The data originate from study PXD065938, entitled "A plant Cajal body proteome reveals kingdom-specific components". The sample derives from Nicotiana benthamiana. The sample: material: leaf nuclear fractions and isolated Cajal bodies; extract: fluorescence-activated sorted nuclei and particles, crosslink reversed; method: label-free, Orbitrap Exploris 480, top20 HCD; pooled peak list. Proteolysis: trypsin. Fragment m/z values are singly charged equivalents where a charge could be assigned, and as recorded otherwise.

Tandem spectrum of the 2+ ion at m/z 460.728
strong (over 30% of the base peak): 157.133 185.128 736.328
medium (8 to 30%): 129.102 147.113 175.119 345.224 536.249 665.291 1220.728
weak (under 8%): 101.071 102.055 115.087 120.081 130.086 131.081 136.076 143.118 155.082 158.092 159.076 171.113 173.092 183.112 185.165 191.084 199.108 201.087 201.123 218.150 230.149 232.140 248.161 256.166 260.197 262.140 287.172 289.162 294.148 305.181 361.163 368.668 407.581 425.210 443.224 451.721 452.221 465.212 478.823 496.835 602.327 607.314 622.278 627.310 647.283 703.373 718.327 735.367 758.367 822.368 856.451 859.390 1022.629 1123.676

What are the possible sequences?
ALAEAC(+57.02)GTK
P(correct): 0.99

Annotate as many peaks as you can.
102.06 [immonium E] | 129.10 [y1-H2O] | 130.09 [y1-NH3] | 131.08 [internal-GT-CO] | 147.11 [y1] | 157.13 [a2] | 159.08 [internal-GT] | 173.09 [internal-AE-CO] | 185.13 [b2] | 201.09 [internal-AE] | 230.15 [y2-H2O] | 248.16 [y2] | 256.17 [b3] | 287.17 [y3-H2O] | 305.18 [y3] | 368.67 [y7^2+] | 425.21 [y8^2+] | 451.72 [precursor-H2O^2+] | 465.21 [y4] | 536.25 [y5] | 647.28 [y6-H2O] | 665.29 [y6] | 736.33 [y7]

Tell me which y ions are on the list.
y1, y2, y3, y4, y5, y6, y7 and y8.

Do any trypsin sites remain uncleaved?
Missed cleavages: none.